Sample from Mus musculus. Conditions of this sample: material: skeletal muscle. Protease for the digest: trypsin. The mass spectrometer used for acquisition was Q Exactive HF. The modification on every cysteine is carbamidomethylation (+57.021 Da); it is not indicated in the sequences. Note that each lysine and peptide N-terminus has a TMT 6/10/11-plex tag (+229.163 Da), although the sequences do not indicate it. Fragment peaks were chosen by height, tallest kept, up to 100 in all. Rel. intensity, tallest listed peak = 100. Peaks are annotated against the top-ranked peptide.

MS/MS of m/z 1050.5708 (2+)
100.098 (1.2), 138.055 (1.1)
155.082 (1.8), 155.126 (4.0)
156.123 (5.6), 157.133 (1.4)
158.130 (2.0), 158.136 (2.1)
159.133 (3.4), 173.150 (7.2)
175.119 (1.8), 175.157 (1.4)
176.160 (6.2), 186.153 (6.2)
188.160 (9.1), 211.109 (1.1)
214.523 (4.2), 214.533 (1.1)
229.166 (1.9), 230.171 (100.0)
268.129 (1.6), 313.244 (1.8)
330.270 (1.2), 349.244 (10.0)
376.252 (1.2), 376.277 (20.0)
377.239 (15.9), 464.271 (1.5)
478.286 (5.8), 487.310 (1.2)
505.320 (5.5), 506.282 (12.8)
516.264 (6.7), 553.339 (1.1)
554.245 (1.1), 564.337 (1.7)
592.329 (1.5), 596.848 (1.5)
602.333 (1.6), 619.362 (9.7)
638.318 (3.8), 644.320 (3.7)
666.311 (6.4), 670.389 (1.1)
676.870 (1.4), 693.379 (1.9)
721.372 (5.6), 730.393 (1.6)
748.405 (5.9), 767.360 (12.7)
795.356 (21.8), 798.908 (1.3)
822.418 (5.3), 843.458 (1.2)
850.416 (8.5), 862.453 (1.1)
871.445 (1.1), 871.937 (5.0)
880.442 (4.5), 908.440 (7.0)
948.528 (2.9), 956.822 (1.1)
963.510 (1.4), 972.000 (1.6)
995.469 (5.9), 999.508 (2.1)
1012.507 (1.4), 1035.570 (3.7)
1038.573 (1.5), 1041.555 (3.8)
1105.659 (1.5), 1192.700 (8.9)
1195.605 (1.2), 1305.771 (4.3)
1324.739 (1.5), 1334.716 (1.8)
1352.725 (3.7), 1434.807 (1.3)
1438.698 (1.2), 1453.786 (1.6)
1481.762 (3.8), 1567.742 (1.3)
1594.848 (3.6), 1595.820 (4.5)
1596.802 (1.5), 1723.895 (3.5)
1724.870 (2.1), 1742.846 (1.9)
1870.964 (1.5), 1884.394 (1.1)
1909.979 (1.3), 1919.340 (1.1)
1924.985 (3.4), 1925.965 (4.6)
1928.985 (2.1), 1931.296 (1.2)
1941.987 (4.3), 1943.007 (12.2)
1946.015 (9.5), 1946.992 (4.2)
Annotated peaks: 376.277 (y1); 505.320 (y2); 619.362 (y3); 748.405 (y4); 1105.659 (y5); 553.339 (y5++); 1192.700 (y6); 596.848 (y6++); 1305.771 (y7); 1434.807 (y8); 1594.848 (y9); 1723.895 (y10); 862.453 (y10++); 377.239 (b1); 506.282 (b2); 666.311 (b3); 795.356 (b4); 908.440 (b5); 995.469 (b6); 1352.725 (b7); 676.870 (b7++); 1481.762 (b8); 1595.820 (b9); 1724.870 (b10); 487.310 (y2-H2O); 602.333 (y3-NH3); 730.393 (y4-H2O); 1334.716 (b7-H2O); 349.244 (a1); 478.286 (a2); 638.318 (a3); 767.360 (a4); 880.442 (a5); 1324.739 (a7); 1453.786 (a8); 1041.555 (precursor-H2O++); 230.171 (tag ion)
Possible sequences:
  FECEISKENEK [0.99]
Mods: only the fixed ones
Molecular formula: C83[13C]12H153N18[15N]3O29S
Calculated monoisotopic mass: 2099.1177 Da
Precursor error: +4.4 ppm
Intensity explained: 62%
Backbone bonds with an ion: 10 of 10
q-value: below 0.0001
Protein: Titin (Ttn, A2ASS6)
Position in protein: 14182-14192
Observed mass: 2099.127 Da